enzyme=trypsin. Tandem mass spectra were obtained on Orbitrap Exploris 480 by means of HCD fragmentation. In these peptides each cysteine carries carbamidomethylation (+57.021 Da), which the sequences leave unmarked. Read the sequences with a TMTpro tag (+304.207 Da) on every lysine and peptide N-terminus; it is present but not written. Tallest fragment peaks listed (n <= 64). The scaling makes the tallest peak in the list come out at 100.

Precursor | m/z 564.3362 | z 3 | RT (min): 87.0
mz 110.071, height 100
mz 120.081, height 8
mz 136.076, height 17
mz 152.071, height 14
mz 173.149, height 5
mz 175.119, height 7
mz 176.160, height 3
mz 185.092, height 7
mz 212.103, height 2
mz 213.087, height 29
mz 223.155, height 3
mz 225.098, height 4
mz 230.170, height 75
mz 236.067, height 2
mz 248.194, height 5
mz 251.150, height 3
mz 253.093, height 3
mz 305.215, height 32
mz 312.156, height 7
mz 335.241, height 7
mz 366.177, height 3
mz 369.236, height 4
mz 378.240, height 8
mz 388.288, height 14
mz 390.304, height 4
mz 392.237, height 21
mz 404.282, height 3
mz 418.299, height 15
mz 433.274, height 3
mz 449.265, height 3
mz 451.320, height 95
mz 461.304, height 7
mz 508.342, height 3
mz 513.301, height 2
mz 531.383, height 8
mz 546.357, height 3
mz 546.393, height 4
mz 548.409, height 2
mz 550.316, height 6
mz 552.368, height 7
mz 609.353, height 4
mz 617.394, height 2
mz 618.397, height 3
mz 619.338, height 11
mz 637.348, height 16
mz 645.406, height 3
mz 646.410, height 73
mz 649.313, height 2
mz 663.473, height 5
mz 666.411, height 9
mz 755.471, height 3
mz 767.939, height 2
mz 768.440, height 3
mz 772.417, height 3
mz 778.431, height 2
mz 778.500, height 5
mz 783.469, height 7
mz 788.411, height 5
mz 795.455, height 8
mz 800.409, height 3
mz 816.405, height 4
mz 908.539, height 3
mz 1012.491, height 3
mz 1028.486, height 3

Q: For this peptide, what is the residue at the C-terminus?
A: Lysine, K.

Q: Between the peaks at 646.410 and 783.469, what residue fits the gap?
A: They sit 137.059 apart, and that matches histidine (H) (residue mass 137.059).

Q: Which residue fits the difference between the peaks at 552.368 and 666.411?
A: The residue mass of asparagine (N) is 114.043, which matches the gap of 114.043.

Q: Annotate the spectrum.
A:
mz,ion
451.320,y1
552.368,y2
666.411,y3
795.455,y4
908.539,y5
418.299,b1
531.383,b2
646.410,b3
783.469,b4
392.237,b4++
513.301,b6++
778.431,y4-NH3
390.304,a1
755.471,a4
223.155,internal-HL-CO
225.098,internal-DH-CO
251.150,internal-HL
253.093,internal-DH
366.177,internal-IDH
110.071,imm(H)
305.215,whole tag

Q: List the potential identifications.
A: LIDHLENTK (0.99)